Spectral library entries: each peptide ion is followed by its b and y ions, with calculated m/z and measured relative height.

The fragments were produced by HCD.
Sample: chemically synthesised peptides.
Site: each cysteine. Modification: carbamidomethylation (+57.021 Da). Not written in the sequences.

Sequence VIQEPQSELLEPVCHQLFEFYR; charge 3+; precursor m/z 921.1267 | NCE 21
213.16 189 b2
341.22 264 b3
470.26 358 b4
748.36 170 y11++
812.88 75 y12++
869.42 57 y13++
925.97 75 y14++
990.49 38 y15++
1034.00 57 y16++
1137.61 19 b10
1146.56 999 y18++
1211.08 283 y19++
1275.11 245 y20++
1495.72 19 y11

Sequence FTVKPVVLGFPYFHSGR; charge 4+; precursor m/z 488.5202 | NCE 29
175.12 10 y1
228.62 10 y4++
249.12 50 b2
288.48 20 y7+++
302.15 40 y5++
319.17 60 y3
336.71 10 b6++
383.69 40 y6++
386.24 10 b7++
394.20 20 y10+++
432.21 999 y7++
456.23 120 y4
476.29 20 b4
492.60 20 y13+++
505.75 130 y8++
534.26 230 y9++
590.80 150 y10++
602.00 10 y16+++
603.30 170 y5
640.33 20 y11++
672.41 230 b6
738.39 40 y13++
766.36 110 y6
771.48 250 b7
863.42 270 y7
941.58 30 b9
1067.51 30 y9

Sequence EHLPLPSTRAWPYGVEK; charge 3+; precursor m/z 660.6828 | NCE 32
147.11 110 y1
267.11 829 b2
276.16 90 y2
375.22 20 y3
380.19 519 b3
432.25 60 y4
595.31 20 y5
644.84 10 b11++
692.36 150 y6
693.37 30 b12++
695.86 599 y12++
752.40 90 y13++
800.93 999 y14++
857.47 300 y15++
875.46 20 b8
878.44 20 y7
1293.66 40 y11
1390.71 300 y12
1503.80 30 y13

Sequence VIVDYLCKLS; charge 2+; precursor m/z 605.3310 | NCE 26
106.05 40 y1
213.16 999 b2
219.13 60 y2
312.23 100 b3
347.23 130 y3
392.21 20 y6++
427.26 90 b4
496.27 70 b8++
499.25 80 y8++
507.26 230 y4
552.81 10 b9++
555.80 10 y9++
590.32 100 b5
620.34 160 y5
703.40 80 b6
783.41 220 y6
863.43 110 b7
898.43 450 y7
991.53 140 b8
997.50 869 y8
1104.61 40 b9
1110.59 50 y9

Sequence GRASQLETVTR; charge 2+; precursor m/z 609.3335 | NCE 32
175.12 999 y1
214.13 300 b2
276.17 200 y2
285.17 80 b3
371.70 70 b7++
372.20 110 b4
375.24 120 y3
422.22 180 b8++
476.28 749 y4
500.26 170 b5
522.28 50 b10++
580.82 70 y10++
605.33 490 y5
613.34 270 b6
718.41 589 y6
742.38 779 b7
843.43 500 b8
846.47 290 y7
933.50 589 y8
942.50 390 b9
1004.54 859 y9
1043.55 290 b10

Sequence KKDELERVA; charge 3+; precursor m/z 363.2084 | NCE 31
129.10 120 b2++
189.12 30 y2
257.20 20 b2
294.18 30 y5++
345.22 290 y3
372.22 20 b3
474.27 999 y4
480.26 30 y8++
501.27 30 b4
587.35 180 y5
716.39 40 y6
743.39 10 b6
831.42 50 y7

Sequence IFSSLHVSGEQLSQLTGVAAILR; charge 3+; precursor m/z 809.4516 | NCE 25
175.12 60 y1
261.16 80 b2
288.20 70 y2
400.75 10 y8++
401.29 80 y3
457.30 10 y9++
472.32 180 y4
521.32 20 y10++
543.36 290 y5
564.84 20 y11++
593.30 280 b11++
642.43 110 y6
649.84 250 b12++
685.37 10 b6
693.36 170 b13++
699.45 769 y7
757.39 280 b14++
784.44 50 b7
800.50 999 y8
813.93 320 b15++
864.45 180 b16++
871.47 20 b8
892.96 50 b17++
913.58 380 y9
928.49 50 b9
942.50 50 b18++
978.02 40 b19++
1013.53 20 b20++
1041.64 160 y10
1057.53 90 b10
1083.60 80 y21++
1128.67 210 y11
1185.59 240 b11
1298.67 150 b12
1385.71 90 b13
1513.76 50 b14